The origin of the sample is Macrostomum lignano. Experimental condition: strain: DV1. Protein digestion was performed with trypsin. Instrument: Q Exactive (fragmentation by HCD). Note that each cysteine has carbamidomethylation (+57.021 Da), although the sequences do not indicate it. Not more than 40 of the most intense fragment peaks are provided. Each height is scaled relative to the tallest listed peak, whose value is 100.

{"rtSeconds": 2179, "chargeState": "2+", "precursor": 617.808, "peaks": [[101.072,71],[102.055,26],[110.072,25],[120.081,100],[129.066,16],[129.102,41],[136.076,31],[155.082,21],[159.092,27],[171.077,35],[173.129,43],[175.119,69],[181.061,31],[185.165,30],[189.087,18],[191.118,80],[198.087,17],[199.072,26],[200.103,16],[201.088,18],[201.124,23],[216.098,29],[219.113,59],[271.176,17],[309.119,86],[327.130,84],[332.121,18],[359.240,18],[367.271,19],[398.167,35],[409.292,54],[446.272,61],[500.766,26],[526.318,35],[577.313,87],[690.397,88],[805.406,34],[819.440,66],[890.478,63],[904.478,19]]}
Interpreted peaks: 175.119 y1, 359.240 y3, 446.272 y4, 577.313 y5, 690.397 y6, 819.440 y7, 890.478 y8, 271.176 y2-NH3, 500.766 y9-H2O++, 199.072 b2-H2O, 327.130 b3-H2O, 398.167 b4-H2O, 102.055 a1, 189.087 a2, 198.087 SQ-H2O internal, 200.103 QA internal, 201.088 AE internal, 216.098 SQ internal, 101.072 Q immonium
Top hit: ESQAELMSALR
Estimated confidence: 99%
Modified residues: none
Formula: C50H87N15O19S
Matched intensity: 50%